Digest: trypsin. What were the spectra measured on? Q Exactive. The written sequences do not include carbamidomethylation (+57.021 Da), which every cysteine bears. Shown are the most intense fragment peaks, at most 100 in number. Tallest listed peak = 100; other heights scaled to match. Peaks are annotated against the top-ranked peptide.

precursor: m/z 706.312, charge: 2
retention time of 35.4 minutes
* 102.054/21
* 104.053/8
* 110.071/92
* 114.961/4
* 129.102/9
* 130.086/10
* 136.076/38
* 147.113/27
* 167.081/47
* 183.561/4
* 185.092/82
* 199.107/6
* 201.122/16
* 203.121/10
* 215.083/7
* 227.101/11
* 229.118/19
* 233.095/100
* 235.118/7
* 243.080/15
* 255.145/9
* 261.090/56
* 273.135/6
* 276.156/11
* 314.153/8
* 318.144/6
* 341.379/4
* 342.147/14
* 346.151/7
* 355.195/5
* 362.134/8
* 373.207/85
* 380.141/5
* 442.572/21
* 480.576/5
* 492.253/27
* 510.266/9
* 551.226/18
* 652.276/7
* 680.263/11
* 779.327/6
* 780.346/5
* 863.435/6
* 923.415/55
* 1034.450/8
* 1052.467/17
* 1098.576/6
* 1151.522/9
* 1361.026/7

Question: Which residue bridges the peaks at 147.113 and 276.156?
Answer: They sit 129.043 apart, and that matches glutamate (E) (residue mass 129.043).

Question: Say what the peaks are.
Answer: a2 233.095 | imm H 110.071 | y3 373.207 | b2 261.090 | y7 923.415 | imm Y 136.076 | y4-H2O 492.253 | y1 147.113 | a1 102.054 | int. VE 229.118 | int. SYYH 551.226 | y8 1052.467 | int. VE-CO 201.122 | b2-H2O 243.080 | b3-H2O 342.147 | y2 276.156 | int. PE 227.101 | y1-NH3 130.086 | y9 1151.522 | y4 510.266 | y1-H2O 129.102 | imm M 104.053 | y8-H2O 1034.450 | int. HP 235.118 | int. PE-CO 199.107 | y3-H2O 355.195

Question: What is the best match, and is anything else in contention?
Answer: EMVESYYHPEK
Match confidence: 99%